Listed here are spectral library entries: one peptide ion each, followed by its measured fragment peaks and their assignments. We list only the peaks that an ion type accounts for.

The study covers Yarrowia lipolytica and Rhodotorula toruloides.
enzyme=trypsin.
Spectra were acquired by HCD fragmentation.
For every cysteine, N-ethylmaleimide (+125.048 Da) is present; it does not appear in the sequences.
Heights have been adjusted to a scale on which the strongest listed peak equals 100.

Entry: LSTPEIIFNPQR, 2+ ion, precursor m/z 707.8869
120.080  2 F immonium
171.112  2 int TP-CO
173.128  4 a2
175.119  5 y1
181.096  2 int TP-H2O
183.112  7 b2-H2O
199.107  13 int TP
201.123  6 b2
227.102  34 int PE
243.135  2 int EI
284.160  23 b3-H2O
303.178  2 y2
310.140  17 int TPE-H2O
328.150  7 int TPE
340.187  25 int PEI
383.203  5 y3-NH3
400.230  25 y3
441.234  6 int TPEI
453.270  10 int PEII
497.245  2 y4-NH3
510.255  4 b5-H2O
514.273  25 y4
528.266  4 b5
548.301  4 y9-H2O++
557.306  100 y9++
598.825  63 y10-H2O++
607.830  27 y10++
623.340  5 b6-H2O
641.350  3 b6
661.341  67 y5
714.380  2 int PEIIFN
736.428  1 b7-H2O
774.424  80 y6
887.507  60 y7
1016.549  27 y8
1113.601  98 y9
1214.646  8 y10
1301.680  5 y11
Confidence: 99%